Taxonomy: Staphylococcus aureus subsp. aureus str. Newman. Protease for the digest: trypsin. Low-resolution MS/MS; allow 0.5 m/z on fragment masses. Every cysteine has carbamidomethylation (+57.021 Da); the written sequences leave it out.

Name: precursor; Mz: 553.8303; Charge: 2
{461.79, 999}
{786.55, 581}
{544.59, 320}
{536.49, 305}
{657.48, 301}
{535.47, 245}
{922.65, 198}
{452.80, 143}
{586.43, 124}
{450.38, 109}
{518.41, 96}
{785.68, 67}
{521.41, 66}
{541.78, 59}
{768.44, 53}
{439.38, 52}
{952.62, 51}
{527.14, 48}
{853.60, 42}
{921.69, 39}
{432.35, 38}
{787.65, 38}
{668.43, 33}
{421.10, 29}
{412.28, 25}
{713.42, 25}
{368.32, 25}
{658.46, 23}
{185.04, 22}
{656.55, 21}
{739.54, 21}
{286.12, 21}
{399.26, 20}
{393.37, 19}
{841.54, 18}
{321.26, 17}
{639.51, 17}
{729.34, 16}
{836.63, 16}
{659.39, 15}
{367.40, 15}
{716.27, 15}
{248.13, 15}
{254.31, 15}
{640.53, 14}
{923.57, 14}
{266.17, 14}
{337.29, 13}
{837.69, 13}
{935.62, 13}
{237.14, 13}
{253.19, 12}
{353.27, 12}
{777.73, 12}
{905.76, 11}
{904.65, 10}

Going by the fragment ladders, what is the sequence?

Converting the precursor at m/z 553.8303 (2+) to neutral mass gives 1105.646 Da.

Start at 19.018 (water plus a proton) and follow the y series from the C-terminus:
y 254.31: +235.29 = a stretch of undetermined residues
y 368.32: +114.01 = N
y 439.38: +71.06 = A
y 586.43: +147.05 = F
y 657.48: +71.05 = A
y 786.55: +129.07 = E
y 922.65: +136.10 = a stretch of undetermined residues
How far from the last y ion to MH+? 184.00 = a gap that may be A + L/I, or P + S (this step gives no order)

b series read N-terminus first; origin at a proton (1.007):
b 450.38: +449.37 = a stretch of undetermined residues
b 521.41: +71.03 = A
b 668.43: +147.02 = F
b 739.54: +71.11 = A
b 853.60: +114.06 = N
b 952.62: +99.02 = V
MH+ less water exceeds the last b ion by 136.02, corresponding to a stretch of undetermined residues

Partial sequence: <gap 184.00><gap 136.10>EAFANV<gap 136.02>.

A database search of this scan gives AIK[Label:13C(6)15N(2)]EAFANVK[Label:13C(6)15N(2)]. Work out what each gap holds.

184.00 Da is AI, whose residues add up to 184.121.
136.10 Da is K[Label:13C(6)15N(2)], whose residues add up to 136.109.
136.02 Da is K[Label:13C(6)15N(2)], whose residues add up to 136.109.
The whole peptide comes to 1105.647 Da, against 1105.646 measured.

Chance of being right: 0.99
Annotated peaks: 254.31 -> y2; 368.32 -> y3; 432.35 -> b4-H2O; 439.38 -> y4; 450.38 -> b4; 452.80 -> y8-H2O(2+); 461.79 -> y8(2+); 518.41 -> y9(2+); 521.41 -> b5; 544.59 -> p-H2O(2+); 586.43 -> y5; 657.48 -> y6; 658.46 -> y6 iso1; 668.43 -> b6; 739.54 -> b7; 768.44 -> y7-H2O; 786.55 -> y7; 787.65 -> y7 iso1; 853.60 -> b8; 922.65 -> y8; 923.57 -> y8 iso1; 952.62 -> b9